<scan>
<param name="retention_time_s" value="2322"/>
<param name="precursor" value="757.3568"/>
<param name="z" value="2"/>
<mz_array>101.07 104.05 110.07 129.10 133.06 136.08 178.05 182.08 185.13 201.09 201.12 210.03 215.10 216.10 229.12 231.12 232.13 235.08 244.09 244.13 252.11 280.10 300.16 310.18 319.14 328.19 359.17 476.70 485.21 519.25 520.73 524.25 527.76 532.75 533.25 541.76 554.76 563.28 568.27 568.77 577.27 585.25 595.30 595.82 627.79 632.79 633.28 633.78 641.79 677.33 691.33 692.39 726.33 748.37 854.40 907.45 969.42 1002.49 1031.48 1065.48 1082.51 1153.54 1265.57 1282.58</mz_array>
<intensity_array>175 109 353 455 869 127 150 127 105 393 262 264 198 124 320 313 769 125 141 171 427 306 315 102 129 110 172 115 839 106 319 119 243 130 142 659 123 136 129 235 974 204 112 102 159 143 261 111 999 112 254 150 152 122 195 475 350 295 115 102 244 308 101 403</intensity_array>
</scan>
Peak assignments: y1 = 133.06, y2 = 232.13, b2 = 252.11, b6 = 595.30, b7 = 726.33, b8 = 854.40, b9 = 969.42, b9²⁺ = 485.21, b10 = 1082.51, b10²⁺ = 541.76, b11 = 1153.54, b11²⁺ = 577.27, b12 = 1282.58, b12²⁺ = 641.79, b13²⁺ = 691.33, y2-NH3 = 215.10, b2-NH3 = 235.08, b9-NH3²⁺ = 476.70, b10-NH3 = 1065.48, b10-H2O²⁺ = 532.75, b11-H2O²⁺ = 568.27, b11-NH3²⁺ = 568.77, b12-H2O²⁺ = 632.79, b12-NH3²⁺ = 633.28, internal-LA = 185.13, internal-AE = 201.09, internal-DL-CO = 201.12, internal-GSA = 216.10, internal-DL = 229.12, internal-QD = 244.09, internal-DLA = 300.16, imm Q = 101.07, imm M = 104.05, imm H = 110.07, b10-H2O²⁺ isotope = 533.25
Peptide call: NHKGSAMQDLAEVN (firm)
PTMs: none
Chemical formula: C61H100N20O23S
Calculated monoisotopic mass: 1512.6991 Da
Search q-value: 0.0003
From protein: AP-1 complex subunit gamma-1 (AP1G1, O43747)
Protein positions: 801-814
Organism: Homo sapiens
Measured neutral mass: 1512.699 Da
Residues the ladder does not order: N1-H2, K3-A6

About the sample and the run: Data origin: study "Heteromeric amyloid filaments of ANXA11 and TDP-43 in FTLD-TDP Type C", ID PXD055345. Sample: Homo sapiens. Conditions of this sample: material: prefrontal cortex, sarkosyl-insoluble filament extract; clinical group: FTLD-TDP type C; extract: sarkosyl-insoluble, chymotrypsin digest; fraction: 1. Cleavage enzyme: chymotrypsin. Spectra from Q Exactive Plus, fragmentation method HCD.